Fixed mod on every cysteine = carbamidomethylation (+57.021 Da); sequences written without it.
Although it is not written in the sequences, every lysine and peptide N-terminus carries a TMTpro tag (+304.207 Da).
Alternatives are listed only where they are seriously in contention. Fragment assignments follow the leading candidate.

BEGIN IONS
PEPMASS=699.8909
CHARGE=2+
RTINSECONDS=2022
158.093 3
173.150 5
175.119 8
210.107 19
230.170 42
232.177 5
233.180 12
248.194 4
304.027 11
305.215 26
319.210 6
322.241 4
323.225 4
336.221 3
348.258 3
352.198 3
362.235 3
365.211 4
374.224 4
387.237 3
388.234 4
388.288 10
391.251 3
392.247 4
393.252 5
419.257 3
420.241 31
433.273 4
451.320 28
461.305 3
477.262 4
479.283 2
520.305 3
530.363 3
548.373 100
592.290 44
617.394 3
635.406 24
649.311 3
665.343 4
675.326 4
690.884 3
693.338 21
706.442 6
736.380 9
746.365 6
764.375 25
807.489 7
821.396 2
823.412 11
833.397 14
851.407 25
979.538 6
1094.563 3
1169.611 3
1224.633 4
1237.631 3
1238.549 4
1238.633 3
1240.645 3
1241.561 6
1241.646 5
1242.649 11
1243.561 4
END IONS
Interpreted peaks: y1 +K (451.32), y2 +P (548.37), y3 +S (635.41), y4 +A (706.44), y5 +T (807.49), y7 +GD (979.54), b1 +N(+0.98) (420.24), b2 +G (477.26), b3 +D (592.29), b4 +T (693.34), b5 +A (764.38), b6 +S (851.41), y2-H2O (530.36), y3-H2O (617.39), b4-H2O (675.33), b5-H2O (746.37), b6-H2O (833.40), a1 (392.25), a4 (665.34), a5 (736.38), a6 (823.41), precursor-H2O^2 (690.88), whole tag (305.22)
Rank 1: N(+0.98)GDTASPK
Posterior probability: 99%
Calculated monoisotopic mass: 1397.7648 Da | Precursor mass error: +1.8 ppm | Source protein: Protein disulfide-isomerase (P4hb, P04785) | Taxon: Rattus norvegicus

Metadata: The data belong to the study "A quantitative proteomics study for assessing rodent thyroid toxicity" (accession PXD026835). Species of origin: Rattus norvegicus. Experimental condition: strain: Wistar (RjHan:WI), male; material: liver; fraction: 1. For digestion, trypsin was used. Fragmentation: HCD; instrument: Q Exactive HF.